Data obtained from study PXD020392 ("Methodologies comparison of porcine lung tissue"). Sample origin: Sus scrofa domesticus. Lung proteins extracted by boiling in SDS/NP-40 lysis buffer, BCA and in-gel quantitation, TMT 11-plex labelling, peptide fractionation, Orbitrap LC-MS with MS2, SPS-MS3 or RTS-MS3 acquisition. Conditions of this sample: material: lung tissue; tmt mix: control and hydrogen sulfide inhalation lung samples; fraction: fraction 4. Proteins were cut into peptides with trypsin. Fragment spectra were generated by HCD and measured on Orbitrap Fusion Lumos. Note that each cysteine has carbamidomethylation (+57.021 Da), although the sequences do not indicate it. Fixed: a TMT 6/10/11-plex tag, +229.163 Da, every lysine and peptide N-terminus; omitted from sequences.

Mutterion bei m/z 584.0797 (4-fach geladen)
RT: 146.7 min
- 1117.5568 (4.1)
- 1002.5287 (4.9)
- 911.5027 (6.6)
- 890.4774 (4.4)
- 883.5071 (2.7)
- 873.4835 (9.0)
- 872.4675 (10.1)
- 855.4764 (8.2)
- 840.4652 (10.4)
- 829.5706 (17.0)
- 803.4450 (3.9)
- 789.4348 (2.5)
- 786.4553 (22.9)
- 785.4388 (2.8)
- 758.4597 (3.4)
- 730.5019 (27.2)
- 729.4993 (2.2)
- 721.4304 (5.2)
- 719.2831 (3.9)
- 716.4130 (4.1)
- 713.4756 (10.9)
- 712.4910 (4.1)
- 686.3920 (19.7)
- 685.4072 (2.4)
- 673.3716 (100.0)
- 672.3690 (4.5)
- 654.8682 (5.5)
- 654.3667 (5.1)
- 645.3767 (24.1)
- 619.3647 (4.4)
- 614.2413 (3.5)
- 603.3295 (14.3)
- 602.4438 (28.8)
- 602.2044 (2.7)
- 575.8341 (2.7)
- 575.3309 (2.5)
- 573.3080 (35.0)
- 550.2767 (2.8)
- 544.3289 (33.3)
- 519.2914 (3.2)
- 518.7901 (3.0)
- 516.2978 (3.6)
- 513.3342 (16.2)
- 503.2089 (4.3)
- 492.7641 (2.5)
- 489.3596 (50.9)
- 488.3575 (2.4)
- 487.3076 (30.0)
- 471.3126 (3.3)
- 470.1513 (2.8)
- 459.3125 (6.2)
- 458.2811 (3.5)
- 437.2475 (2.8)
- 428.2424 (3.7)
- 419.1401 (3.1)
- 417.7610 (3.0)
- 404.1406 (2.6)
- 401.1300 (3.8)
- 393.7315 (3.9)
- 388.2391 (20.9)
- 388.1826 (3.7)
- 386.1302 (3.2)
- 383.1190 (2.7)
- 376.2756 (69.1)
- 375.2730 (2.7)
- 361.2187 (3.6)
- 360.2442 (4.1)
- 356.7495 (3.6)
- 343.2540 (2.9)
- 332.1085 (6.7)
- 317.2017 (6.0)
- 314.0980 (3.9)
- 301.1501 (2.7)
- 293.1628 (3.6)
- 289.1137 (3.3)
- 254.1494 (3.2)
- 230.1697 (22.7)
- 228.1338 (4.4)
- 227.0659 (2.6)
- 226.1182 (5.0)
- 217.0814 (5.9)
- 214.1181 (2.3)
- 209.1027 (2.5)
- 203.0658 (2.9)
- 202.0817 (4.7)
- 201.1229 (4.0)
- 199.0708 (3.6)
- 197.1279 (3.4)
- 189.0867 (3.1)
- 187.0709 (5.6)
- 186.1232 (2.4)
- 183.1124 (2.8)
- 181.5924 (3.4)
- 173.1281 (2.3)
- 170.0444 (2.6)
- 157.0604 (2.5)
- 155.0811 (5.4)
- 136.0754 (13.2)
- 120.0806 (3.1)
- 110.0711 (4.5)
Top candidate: SAVGELSEDSSNVVQLIK
Probability correct: 99%
Modifications: only the fixed ones
Formula: C95[13C]8H175N23[15N]2O35
Monoisotopic mass: 2332.2892 Da
Mass error: +0.2 ppm
Bond coverage: 14 of 17
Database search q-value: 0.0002
Fragment ions:
173.13 int(LS-CO)
183.11 int(LS-H2O)
186.12 int(NV-CO)
187.07 int(GE)
189.09 int(SE-CO)
199.07 int(SE-H2O)
201.12 int(LS)
202.08 int(SN)
203.07 int(DS)
214.12 int(NV)
217.08 int(SE)
228.13 int(VQ)
230.17 cleaved tag
289.11 int(SSN)
301.15 int(SNV)
314.10 int(SED-H2O)
317.20 b(1)
332.11 int(SED)
360.24 a(2)
376.28 y(1)
388.18 int(SSNV)
388.24 b(2)
404.14 int(DSSN)
419.14 int(SEDS)
459.31 a(3)
487.31 b(3)
489.36 y(2)
513.33 y(7)-NH3++
544.33 b(4)
602.44 y(3)
645.38 a(5)
673.37 b(5)
712.49 y(4)-H2O
713.48 y(4)-NH3
730.50 y(4)
758.46 a(6)
786.46 b(6)
829.57 y(5)
855.48 b(7)-H2O
873.48 b(7)
1002.53 b(8)
1117.56 b(9)